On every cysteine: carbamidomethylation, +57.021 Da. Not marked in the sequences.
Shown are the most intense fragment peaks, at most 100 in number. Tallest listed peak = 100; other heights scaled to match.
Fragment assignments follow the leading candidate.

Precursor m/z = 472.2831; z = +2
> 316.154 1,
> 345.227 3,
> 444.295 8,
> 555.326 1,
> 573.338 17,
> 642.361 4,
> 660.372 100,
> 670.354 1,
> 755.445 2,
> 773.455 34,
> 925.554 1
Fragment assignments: 345.227 (y3 +IGR); 444.295 (y4 +V); 573.338 (y5 +E); 660.372 (y6 +S); 773.455 (y7 +I); 555.326 (y5-H2O); 642.361 (y6-H2O); 755.445 (y7-H2O); 316.154 (internal SEV)
Rank 1: GLISEVIGR
Match confidence: 99%
Mods: none
Chemical formula: C41H74N12O13
Matched intensity: 99%
Backbone bonds with an ion: 5 of 8
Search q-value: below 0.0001
Stretches of unproven order: G1-L2, I7-R9

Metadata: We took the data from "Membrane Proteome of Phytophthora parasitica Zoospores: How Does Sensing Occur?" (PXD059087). The sample under study is from Phytophthora nicotianae. The study asks which membrane proteins of Phytophthora parasitica zoospores could mediate environmental sensing, and whether they are polarized between flagella and cell body. Flagella and cell bodies were separated by vortexing, enriched for membrane proteins, gel-fractionated into bands and analysed by label-free LC-MS/MS in four biological replicates per fraction. Recorded for this sample: material: zoospore flagella membrane fraction; time: zoospore stage; medium: V8 liquid medium, then 2% water agar for 7 days, zoospores released in water; extract: membrane-enriched (Mem-PER), SDS-PAGE gel band in-gel tryptic digest. Digestion of the proteins employed trypsin. What were the spectra measured on? timsTOF Pro.